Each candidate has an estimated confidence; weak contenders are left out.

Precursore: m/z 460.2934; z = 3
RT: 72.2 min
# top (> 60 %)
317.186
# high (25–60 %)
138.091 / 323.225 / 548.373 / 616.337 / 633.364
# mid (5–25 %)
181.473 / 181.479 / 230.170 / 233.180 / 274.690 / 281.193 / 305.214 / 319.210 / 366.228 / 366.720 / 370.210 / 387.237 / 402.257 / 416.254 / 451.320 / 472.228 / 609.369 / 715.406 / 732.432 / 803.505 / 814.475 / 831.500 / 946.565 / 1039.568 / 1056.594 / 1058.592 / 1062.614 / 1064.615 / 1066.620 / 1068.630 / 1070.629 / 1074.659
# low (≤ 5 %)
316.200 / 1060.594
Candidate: (tmtpro)-RGDVVPK(tmtpro), probable, 90%
Molecular formula: C49[13C]14H109N13[15N]4O16 | Theoretical neutral mass: 1377.8589 Da | Matched intensity: 54% | Cleavages seen: 4 of 6 | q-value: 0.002 | Stretches of unproven order: R1-D3
Assignments:
y(2)²⁺ 274.690
cleaved tag 305.214
b(3)²⁺ 317.186
b(4)²⁺ 366.720
b(5)²⁺ 416.254
y(1) 451.320
y(2) 548.373
b(3)-NH3 616.337
b(3) 633.364
b(4)-NH3 715.406
b(4) 732.432
a(5) 803.505
b(5)-NH3 814.475
b(5) 831.500

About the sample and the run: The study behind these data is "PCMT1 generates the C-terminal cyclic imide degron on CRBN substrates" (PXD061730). Organisms in this study: Homo sapiens and Mus musculus. The sample: run type: fraction series; material: hippocampus; tmt channels: wild type and Crbn knockout mice (4 each); fraction: 10. The proteins were cleaved with trypsin. Instrument = Orbitrap Eclipse; fragmentation = HCD.